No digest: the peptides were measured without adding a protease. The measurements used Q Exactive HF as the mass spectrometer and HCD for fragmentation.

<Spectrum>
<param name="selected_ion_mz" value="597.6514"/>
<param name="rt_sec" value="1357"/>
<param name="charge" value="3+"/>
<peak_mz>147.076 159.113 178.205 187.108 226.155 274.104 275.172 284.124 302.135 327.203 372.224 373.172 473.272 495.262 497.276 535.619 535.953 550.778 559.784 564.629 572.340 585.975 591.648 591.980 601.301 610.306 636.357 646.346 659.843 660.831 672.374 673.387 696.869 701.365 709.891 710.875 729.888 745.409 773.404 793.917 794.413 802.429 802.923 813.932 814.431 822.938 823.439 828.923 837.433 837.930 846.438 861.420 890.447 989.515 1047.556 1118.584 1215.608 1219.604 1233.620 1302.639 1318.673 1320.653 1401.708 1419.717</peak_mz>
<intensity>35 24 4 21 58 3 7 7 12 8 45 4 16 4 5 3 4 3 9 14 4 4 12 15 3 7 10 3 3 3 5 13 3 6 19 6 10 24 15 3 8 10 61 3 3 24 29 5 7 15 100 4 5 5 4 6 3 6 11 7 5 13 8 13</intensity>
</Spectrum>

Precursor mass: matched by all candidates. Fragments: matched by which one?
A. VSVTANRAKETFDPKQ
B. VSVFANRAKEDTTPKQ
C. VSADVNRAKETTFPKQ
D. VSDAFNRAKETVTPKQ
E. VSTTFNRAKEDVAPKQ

(D)

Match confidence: 0.99
Fragment annotation: y1 +Q (147.076), y2 +K (275.172), y3 +P (372.224), y4 +T (473.272), y5 +V (572.340), y6 +T (673.387), y7 +E (802.429), y11++ (636.357), y12++ +F (709.891), y13++ +A (745.409), y13+++ (497.276), y14++ +D (802.923), y14+++ (535.619), y15++ +S (846.438), y15+++ (564.629), b2 +VS (187.108), b3 +D (302.135), b4 +A (373.172), b8 (861.420), b9 +K (989.515), b9++ (495.262), b10++ +E (559.784), b11 +T (1219.604), b11++ (610.306), b12 +V (1318.673), b12++ (659.843), b13 +T (1419.717), b15++ +PK (822.938), y14-H2O++ (793.917), y14-NH3++ (794.413), y15-H2O++ (837.433), y15-NH3++ (837.930), b3-H2O (284.124), b10-H2O++ (550.778), b11-H2O++ (601.301), b13-H2O (1401.708), b13-H2O++ (701.365), b15-H2O++ (813.932), b15-NH3++ (814.431), a2 (159.113), prec-H2O+++ (591.648), prec-NH3+++ (591.980), int(PK) (226.155), int(SDA) (274.104), int(TPK) (327.203), y14+++ iso1 (535.953), b15++ iso1 (823.439)